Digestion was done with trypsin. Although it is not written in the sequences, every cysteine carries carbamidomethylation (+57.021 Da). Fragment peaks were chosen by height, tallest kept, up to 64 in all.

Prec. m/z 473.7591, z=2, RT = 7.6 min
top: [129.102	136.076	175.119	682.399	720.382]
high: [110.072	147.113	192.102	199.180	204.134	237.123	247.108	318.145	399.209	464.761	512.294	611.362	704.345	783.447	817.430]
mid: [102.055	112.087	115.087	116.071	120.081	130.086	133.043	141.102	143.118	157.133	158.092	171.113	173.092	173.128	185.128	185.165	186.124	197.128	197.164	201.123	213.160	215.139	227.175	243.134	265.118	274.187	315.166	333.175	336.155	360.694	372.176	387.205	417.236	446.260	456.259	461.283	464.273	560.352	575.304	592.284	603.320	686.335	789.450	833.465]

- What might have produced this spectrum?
  YTAVISHR 99%

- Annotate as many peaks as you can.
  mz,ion
110.072,imm. H
112.087,imm. R-NH3
136.076,imm. Y
143.118,AV-CO internal
158.092,y1-NH3
171.113,AV internal
173.092,TA internal
173.128,IS-CO internal
175.119,y1
185.165,VI-CO internal
201.123,IS internal
213.160,VI internal
237.123,a2
247.108,b2-H2O
265.118,b2
318.145,b3-H2O
336.155,b3
399.209,y3
512.294,y4
611.362,y5
682.399,y6
783.447,y7

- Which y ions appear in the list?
  y1, y3, y4, y5, y6 and y7.